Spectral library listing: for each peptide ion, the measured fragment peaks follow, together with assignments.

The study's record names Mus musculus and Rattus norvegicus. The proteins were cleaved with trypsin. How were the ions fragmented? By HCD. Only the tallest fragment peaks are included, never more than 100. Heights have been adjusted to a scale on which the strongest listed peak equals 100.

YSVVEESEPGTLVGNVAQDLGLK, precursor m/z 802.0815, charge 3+
m/z 1201.691 intensiteit 10
m/z 1161.533 intensiteit 10
m/z 1113.627 intensiteit 31 = y11+
m/z 1045.567 intensiteit 24
m/z 1014.561 intensiteit 100 = y10+
m/z 1008.547 intensiteit 15
m/z 997.539 intensiteit 18 = y10-NH3+
m/z 992.509 intensiteit 9
m/z 991.523 intensiteit 16
m/z 974.517 intensiteit 10
m/z 957.538 intensiteit 25 = y9+
m/z 951.030 intensiteit 13
m/z 932.487 intensiteit 30
m/z 924.457 intensiteit 13
m/z 923.394 intensiteit 16 = b8+
m/z 905.395 intensiteit 19 = b8-H2O+
m/z 878.435 intensiteit 48
m/z 850.441 intensiteit 10
m/z 845.450 intensiteit 14
m/z 843.500 intensiteit 22 = y8+
m/z 837.002 intensiteit 17
m/z 836.497 intensiteit 14
m/z 779.959 intensiteit 48
m/z 779.370 intensiteit 43
m/z 776.352 intensiteit 12 = b7-H2O+
m/z 765.353 intensiteit 12
m/z 758.417 intensiteit 24
m/z 744.429 intensiteit 97 = y7+
m/z 741.414 intensiteit 12 = y15++
m/z 738.406 intensiteit 11
m/z 714.438 intensiteit 20
m/z 673.399 intensiteit 24 = y6+
m/z 666.291 intensiteit 10
m/z 664.344 intensiteit 13
m/z 658.392 intensiteit 10
m/z 657.891 intensiteit 9
m/z 656.363 intensiteit 11 = y6-NH3+
m/z 647.314 intensiteit 10
m/z 601.349 intensiteit 12
m/z 590.328 intensiteit 11
m/z 585.268 intensiteit 20
m/z 551.262 intensiteit 16
m/z 545.333 intensiteit 24 = y5+
m/z 530.228 intensiteit 10
m/z 514.345 intensiteit 9
m/z 487.767 intensiteit 10
m/z 468.283 intensiteit 10 = PGTLV internal
m/z 449.239 intensiteit 13 = b4+
m/z 430.305 intensiteit 31 = y4+
m/z 412.148 intensiteit 10
m/z 390.190 intensiteit 11
m/z 376.195 intensiteit 10
m/z 369.216 intensiteit 15 = PGTL internal
m/z 359.170 intensiteit 10
m/z 351.203 intensiteit 10
m/z 350.174 intensiteit 16 = b3+
m/z 341.220 intensiteit 9
m/z 339.167 intensiteit 11
m/z 332.162 intensiteit 48 = b3-H2O+
m/z 328.115 intensiteit 9
m/z 317.219 intensiteit 26 = y3+
m/z 315.131 intensiteit 9 = AQD internal
m/z 311.173 intensiteit 12
m/z 302.803 intensiteit 10
m/z 301.114 intensiteit 9
m/z 283.104 intensiteit 11
m/z 271.142 intensiteit 20 = VGN internal
m/z 262.152 intensiteit 9
m/z 256.130 intensiteit 21 = PGT internal
m/z 251.103 intensiteit 20 = b2+
m/z 245.131 intensiteit 11
m/z 243.136 intensiteit 11
m/z 238.119 intensiteit 28 = PGT-H2O internal
m/z 233.094 intensiteit 19 = b2-H2O+
m/z 230.078 intensiteit 10
m/z 229.119 intensiteit 20
m/z 228.136 intensiteit 24
m/z 226.082 intensiteit 10
m/z 223.108 intensiteit 13 = a2+
m/z 217.137 intensiteit 9
m/z 215.140 intensiteit 17
m/z 213.161 intensiteit 9
m/z 212.104 intensiteit 13
m/z 201.124 intensiteit 14
m/z 197.129 intensiteit 11
m/z 187.145 intensiteit 13
m/z 187.109 intensiteit 9
m/z 185.165 intensiteit 14
m/z 175.120 intensiteit 16
m/z 172.073 intensiteit 17
m/z 169.134 intensiteit 10
m/z 155.082 intensiteit 9
m/z 147.113 intensiteit 22 = y1+
m/z 136.076 intensiteit 40 = imm(Y)
m/z 130.087 intensiteit 11 = y1-NH3+
m/z 129.103 intensiteit 21 = y1-H2O+
m/z 127.051 intensiteit 11
m/z 120.081 intensiteit 38
m/z 110.072 intensiteit 39
m/z 102.056 intensiteit 25 = imm(E)
Match probability: 0.99

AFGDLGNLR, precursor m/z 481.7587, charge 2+
m/z 914.497 intensiteit 2
m/z 891.468 intensiteit 4 = y8+
m/z 799.459 intensiteit 2
m/z 777.384 intensiteit 1
m/z 744.558 intensiteit 2
m/z 744.402 intensiteit 74 = y7+
m/z 744.247 intensiteit 2
m/z 739.373 intensiteit 2
m/z 727.379 intensiteit 3 = y7-NH3+
m/z 726.386 intensiteit 2 = y7-H2O+
m/z 705.388 intensiteit 1
m/z 704.395 intensiteit 2
m/z 687.382 intensiteit 14 = y6+
m/z 686.384 intensiteit 3
m/z 670.358 intensiteit 1 = y6-NH3+
m/z 626.294 intensiteit 4
m/z 575.354 intensiteit 12
m/z 572.354 intensiteit 49 = y5+
m/z 531.325 intensiteit 2
m/z 520.762 intensiteit 1
m/z 474.305 intensiteit 8
m/z 459.270 intensiteit 24 = y4+
m/z 456.237 intensiteit 2
m/z 451.230 intensiteit 3
m/z 442.243 intensiteit 2 = y4-NH3+
m/z 440.179 intensiteit 2
m/z 439.255 intensiteit 2
m/z 431.725 intensiteit 1
m/z 411.262 intensiteit 2
m/z 405.214 intensiteit 1
m/z 402.246 intensiteit 2 = y3+
m/z 391.160 intensiteit 2 = b4+
m/z 387.272 intensiteit 4
m/z 385.218 intensiteit 2 = y3-NH3+
m/z 367.207 intensiteit 1
m/z 360.234 intensiteit 1
m/z 344.204 intensiteit 1
m/z 326.171 intensiteit 8
m/z 320.126 intensiteit 7 = FGD internal
m/z 302.799 intensiteit 3
m/z 301.131 intensiteit 15
m/z 288.205 intensiteit 8 = y2+
m/z 287.175 intensiteit 1
m/z 286.140 intensiteit 1 = GDL internal
m/z 285.157 intensiteit 2 = LGN internal
m/z 284.104 intensiteit 5
m/z 276.136 intensiteit 2 = b3+
m/z 273.136 intensiteit 3
m/z 271.177 intensiteit 4 = y2-NH3+
m/z 257.165 intensiteit 1
m/z 240.133 intensiteit 1
m/z 237.136 intensiteit 1
m/z 235.149 intensiteit 1
m/z 232.141 intensiteit 2
m/z 228.113 intensiteit 1
m/z 219.114 intensiteit 14 = b2+
m/z 215.139 intensiteit 2
m/z 211.145 intensiteit 2
m/z 205.098 intensiteit 2 = FG internal
m/z 201.124 intensiteit 3
m/z 197.128 intensiteit 2
m/z 191.119 intensiteit 68 = a2+
m/z 189.087 intensiteit 2
m/z 186.091 intensiteit 1
m/z 185.166 intensiteit 2
m/z 185.130 intensiteit 2
m/z 185.091 intensiteit 1
m/z 183.149 intensiteit 4
m/z 183.114 intensiteit 1
m/z 177.103 intensiteit 2 = FG-CO internal
m/z 175.120 intensiteit 20 = y1+
m/z 171.150 intensiteit 3
m/z 166.062 intensiteit 4
m/z 161.092 intensiteit 1
m/z 159.113 intensiteit 1
m/z 159.092 intensiteit 2
m/z 159.077 intensiteit 1
m/z 158.093 intensiteit 2 = y1-NH3+
m/z 157.133 intensiteit 2
m/z 156.113 intensiteit 1
m/z 147.113 intensiteit 4
m/z 143.118 intensiteit 2
m/z 143.082 intensiteit 2
m/z 141.066 intensiteit 1
m/z 136.076 intensiteit 7
m/z 130.086 intensiteit 2
m/z 130.066 intensiteit 1
m/z 129.103 intensiteit 7
m/z 120.089 intensiteit 2
m/z 120.082 intensiteit 100 = imm(F)
m/z 120.071 intensiteit 2
m/z 116.072 intensiteit 1
m/z 115.087 intensiteit 1
m/z 110.072 intensiteit 11
m/z 103.055 intensiteit 2
m/z 102.056 intensiteit 5
m/z 101.072 intensiteit 1
Match probability: 0.99

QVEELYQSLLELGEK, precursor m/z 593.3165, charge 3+
m/z 1000.565 intensiteit 6
m/z 999.546 intensiteit 9 = y9-NH3+
m/z 888.503 intensiteit 33 = y8+
m/z 801.477 intensiteit 15 = y7+
m/z 762.366 intensiteit 4 = b6+
m/z 744.357 intensiteit 7 = b6-H2O+
m/z 688.389 intensiteit 51 = y6+
m/z 612.384 intensiteit 5
m/z 599.306 intensiteit 24 = b5+
m/z 582.293 intensiteit 11
m/z 581.297 intensiteit 21 = b5-H2O+
m/z 575.305 intensiteit 26 = y5+
m/z 571.307 intensiteit 6 = a5+
m/z 557.297 intensiteit 9 = y5-H2O+
m/z 554.290 intensiteit 5
m/z 499.301 intensiteit 5
m/z 486.223 intensiteit 19 = b4+
m/z 471.233 intensiteit 5
m/z 469.198 intensiteit 15 = b4-NH3+
m/z 468.211 intensiteit 13 = b4-H2O+
m/z 446.262 intensiteit 29 = y4+
m/z 443.564 intensiteit 3
m/z 443.254 intensiteit 4 = SLLE internal
m/z 425.238 intensiteit 5
m/z 372.179 intensiteit 8 = EEL internal
m/z 358.162 intensiteit 5 = VEE internal
m/z 354.168 intensiteit 7 = EEL-H2O internal
m/z 340.154 intensiteit 5 = b3-NH3+
m/z 339.170 intensiteit 4 = b3-H2O+
m/z 333.178 intensiteit 28 = y3+
m/z 302.801 intensiteit 14
m/z 300.157 intensiteit 6 = ELG internal
m/z 292.131 intensiteit 9 = YQ internal
m/z 276.156 intensiteit 5 = y2+
m/z 264.198 intensiteit 3
m/z 259.094 intensiteit 16 = EE internal
m/z 258.146 intensiteit 4 = y2-H2O+
m/z 243.135 intensiteit 13 = EL internal
m/z 241.082 intensiteit 7 = EE-H2O internal
m/z 240.136 intensiteit 3
m/z 233.168 intensiteit 4
m/z 229.119 intensiteit 4 = VE internal
m/z 228.136 intensiteit 7 = b2+
m/z 215.141 intensiteit 9 = EL-CO internal
m/z 211.109 intensiteit 8 = b2-NH3+
m/z 210.125 intensiteit 4 = b2-H2O+
m/z 208.612 intensiteit 3
m/z 201.124 intensiteit 5 = SL internal
m/z 200.141 intensiteit 7 = a2+
m/z 199.181 intensiteit 5
m/z 198.301 intensiteit 3
m/z 198.088 intensiteit 9
m/z 197.129 intensiteit 3
m/z 187.072 intensiteit 4 = GE internal
m/z 183.113 intensiteit 18 = SL-H2O internal
m/z 182.129 intensiteit 4
m/z 181.097 intensiteit 3
m/z 173.130 intensiteit 8 = SL-CO internal
m/z 171.112 intensiteit 3 = LG internal
m/z 155.117 intensiteit 3
m/z 147.114 intensiteit 9 = y1+
m/z 136.076 intensiteit 100 = imm(Y)
m/z 134.409 intensiteit 3
m/z 133.259 intensiteit 3
m/z 130.087 intensiteit 5 = y1-NH3+
m/z 129.103 intensiteit 9 = y1-H2O+
m/z 129.067 intensiteit 4
m/z 120.082 intensiteit 13
m/z 119.050 intensiteit 5
m/z 115.274 intensiteit 3
m/z 102.056 intensiteit 5 = imm(E)
m/z 101.072 intensiteit 23 = a1+
Match probability: 0.99

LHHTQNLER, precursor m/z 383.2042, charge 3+
m/z 1158.724 intensiteit 15
m/z 897.464 intensiteit 18 = y7+
m/z 760.396 intensiteit 33 = y6+
m/z 642.324 intensiteit 26 = y5-NH3+
m/z 531.286 intensiteit 63 = y4+
m/z 514.265 intensiteit 15 = y4-NH3+
m/z 449.231 intensiteit 23 = y7++
m/z 440.230 intensiteit 17 = y7-H2O++
m/z 417.246 intensiteit 39 = y3+
m/z 388.209 intensiteit 21 = b3+
m/z 364.904 intensiteit 32
m/z 314.142 intensiteit 20
m/z 304.162 intensiteit 41 = y2+
m/z 302.809 intensiteit 66
m/z 302.764 intensiteit 69
m/z 275.125 intensiteit 61 = HH internal
m/z 258.099 intensiteit 25
m/z 251.152 intensiteit 29 = b2+
m/z 239.115 intensiteit 15 = HT internal
m/z 220.363 intensiteit 13
m/z 219.977 intensiteit 11
m/z 190.637 intensiteit 13
m/z 175.120 intensiteit 68 = y1+
m/z 129.103 intensiteit 16
m/z 115.778 intensiteit 12
m/z 110.072 intensiteit 100 = imm(H)
m/z 101.072 intensiteit 12 = imm(Q)
Match probability: 0.99

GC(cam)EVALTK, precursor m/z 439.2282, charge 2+
m/z 783.345 intensiteit 50
m/z 766.316 intensiteit 7
m/z 765.420 intensiteit 8
m/z 740.345 intensiteit 9
m/z 732.372 intensiteit 27
m/z 729.354 intensiteit 11
m/z 728.338 intensiteit 36
m/z 706.341 intensiteit 5
m/z 704.375 intensiteit 46
m/z 687.349 intensiteit 5
m/z 678.382 intensiteit 9
m/z 660.394 intensiteit 33 = y6+
m/z 642.387 intensiteit 11 = y6-H2O+
m/z 634.338 intensiteit 7
m/z 619.285 intensiteit 100
m/z 618.294 intensiteit 6
m/z 602.258 intensiteit 7
m/z 591.290 intensiteit 21
m/z 581.269 intensiteit 57
m/z 577.332 intensiteit 34
m/z 570.337 intensiteit 10
m/z 553.311 intensiteit 7
m/z 548.248 intensiteit 53
m/z 541.311 intensiteit 5
m/z 531.353 intensiteit 17 = y5+
m/z 520.255 intensiteit 7
m/z 506.274 intensiteit 4
m/z 490.303 intensiteit 14
m/z 487.336 intensiteit 4
m/z 483.200 intensiteit 8
m/z 466.243 intensiteit 58
m/z 442.277 intensiteit 10
m/z 432.285 intensiteit 18 = y4+
m/z 419.205 intensiteit 27
m/z 412.718 intensiteit 6
m/z 412.163 intensiteit 10
m/z 410.717 intensiteit 4 = y7++
m/z 395.203 intensiteit 9
m/z 389.255 intensiteit 7
m/z 389.147 intensiteit 6
m/z 385.248 intensiteit 4
m/z 378.179 intensiteit 10
m/z 365.201 intensiteit 13
m/z 361.246 intensiteit 14 = y3+
m/z 359.242 intensiteit 9
m/z 357.154 intensiteit 4
m/z 353.184 intensiteit 5
m/z 347.103 intensiteit 6 = b3+
m/z 331.235 intensiteit 5
m/z 308.668 intensiteit 4
m/z 302.770 intensiteit 5
m/z 300.158 intensiteit 13
m/z 299.643 intensiteit 4
m/z 297.136 intensiteit 9
m/z 288.203 intensiteit 4
m/z 284.126 intensiteit 4
m/z 282.147 intensiteit 6
m/z 280.108 intensiteit 11
m/z 269.141 intensiteit 24
m/z 260.199 intensiteit 6
m/z 256.094 intensiteit 8
m/z 252.114 intensiteit 29
m/z 248.162 intensiteit 27 = y2+
m/z 246.157 intensiteit 8
m/z 232.142 intensiteit 8
m/z 230.151 intensiteit 6 = y2-H2O+
m/z 225.125 intensiteit 4
m/z 218.060 intensiteit 23 = b2+
m/z 215.140 intensiteit 21
m/z 215.115 intensiteit 9
m/z 201.124 intensiteit 6
m/z 201.033 intensiteit 20
m/z 197.129 intensiteit 20
m/z 190.066 intensiteit 10 = a2+
m/z 189.088 intensiteit 6
m/z 175.120 intensiteit 39
m/z 171.114 intensiteit 4
m/z 171.077 intensiteit 6
m/z 161.093 intensiteit 7
m/z 158.093 intensiteit 14
m/z 157.109 intensiteit 4
m/z 150.067 intensiteit 16
m/z 147.113 intensiteit 60 = y1+
m/z 144.081 intensiteit 4
m/z 143.118 intensiteit 7
m/z 143.082 intensiteit 6
m/z 136.076 intensiteit 18
m/z 133.040 intensiteit 9
m/z 130.087 intensiteit 48 = y1-NH3+
m/z 129.103 intensiteit 48 = y1-H2O+
m/z 129.067 intensiteit 9
m/z 127.051 intensiteit 8
m/z 122.072 intensiteit 71
m/z 120.082 intensiteit 11
m/z 116.072 intensiteit 9
m/z 114.056 intensiteit 7
m/z 112.088 intensiteit 6
m/z 110.072 intensiteit 26
m/z 102.056 intensiteit 9 = imm(E)
m/z 101.072 intensiteit 20
Match probability: 0.99

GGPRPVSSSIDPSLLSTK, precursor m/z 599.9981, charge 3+
m/z 1053.534 intensiteit 12 = b11+
m/z 965.508 intensiteit 58
m/z 915.486 intensiteit 15
m/z 910.521 intensiteit 8
m/z 908.483 intensiteit 15
m/z 901.513 intensiteit 64
m/z 860.476 intensiteit 32 = y8+
m/z 848.464 intensiteit 38
m/z 847.460 intensiteit 26
m/z 844.483 intensiteit 8
m/z 825.427 intensiteit 40 = b9+
m/z 807.418 intensiteit 30 = b9-H2O+
m/z 797.423 intensiteit 14 = a9+
m/z 795.406 intensiteit 99
m/z 777.420 intensiteit 21
m/z 776.419 intensiteit 18
m/z 761.365 intensiteit 11
m/z 750.374 intensiteit 6
m/z 749.361 intensiteit 7
m/z 747.443 intensiteit 9
m/z 745.450 intensiteit 67 = y7+
m/z 738.391 intensiteit 14 = b8+
m/z 731.408 intensiteit 85
m/z 720.381 intensiteit 14 = b8-H2O+
m/z 705.383 intensiteit 16
m/z 704.395 intensiteit 7
m/z 682.322 intensiteit 65
m/z 651.361 intensiteit 13 = b7+
m/z 648.394 intensiteit 16 = y6+
m/z 618.319 intensiteit 39
m/z 582.255 intensiteit 7
m/z 577.333 intensiteit 6
m/z 568.325 intensiteit 15
m/z 564.329 intensiteit 13 = b6+
m/z 559.306 intensiteit 14
m/z 536.279 intensiteit 6
m/z 535.284 intensiteit 58
m/z 532.299 intensiteit 78
m/z 531.797 intensiteit 30
m/z 484.231 intensiteit 6
m/z 464.249 intensiteit 27
m/z 458.751 intensiteit 15
m/z 458.251 intensiteit 12
m/z 448.278 intensiteit 16 = y4+
m/z 431.229 intensiteit 6
m/z 424.234 intensiteit 20
m/z 423.157 intensiteit 8
m/z 419.231 intensiteit 9
m/z 413.208 intensiteit 7 = b9++
m/z 405.215 intensiteit 15
m/z 404.208 intensiteit 6 = b9-H2O++
m/z 398.208 intensiteit 21
m/z 395.199 intensiteit 10
m/z 388.714 intensiteit 7
m/z 377.221 intensiteit 35
m/z 373.226 intensiteit 23 = y7++
m/z 363.198 intensiteit 8
m/z 353.197 intensiteit 14
m/z 352.119 intensiteit 18
m/z 335.192 intensiteit 17 = y3+
m/z 322.191 intensiteit 11
m/z 302.795 intensiteit 24
m/z 298.176 intensiteit 16
m/z 292.130 intensiteit 100
m/z 284.199 intensiteit 6
m/z 269.164 intensiteit 7
m/z 269.126 intensiteit 23
m/z 268.671 intensiteit 8
m/z 248.161 intensiteit 10 = y2+
m/z 244.167 intensiteit 10
m/z 235.108 intensiteit 43
m/z 229.120 intensiteit 15
m/z 220.065 intensiteit 12
m/z 216.625 intensiteit 6
m/z 216.134 intensiteit 7
m/z 213.087 intensiteit 9
m/z 207.114 intensiteit 100
m/z 201.124 intensiteit 19
m/z 199.182 intensiteit 6
m/z 187.109 intensiteit 16
m/z 185.093 intensiteit 10
m/z 183.114 intensiteit 8
m/z 182.330 intensiteit 6
m/z 180.103 intensiteit 10
m/z 175.120 intensiteit 28
m/z 173.129 intensiteit 16
m/z 171.113 intensiteit 24
m/z 167.082 intensiteit 7
m/z 157.061 intensiteit 7
m/z 155.119 intensiteit 6
m/z 147.114 intensiteit 13 = y1+
m/z 143.119 intensiteit 37
m/z 141.103 intensiteit 6
m/z 136.076 intensiteit 76
m/z 130.087 intensiteit 7 = y1-NH3+
m/z 129.103 intensiteit 36 = y1-H2O+
m/z 129.066 intensiteit 7
m/z 120.081 intensiteit 7
m/z 110.072 intensiteit 11
m/z 102.056 intensiteit 7
Match probability: 0.99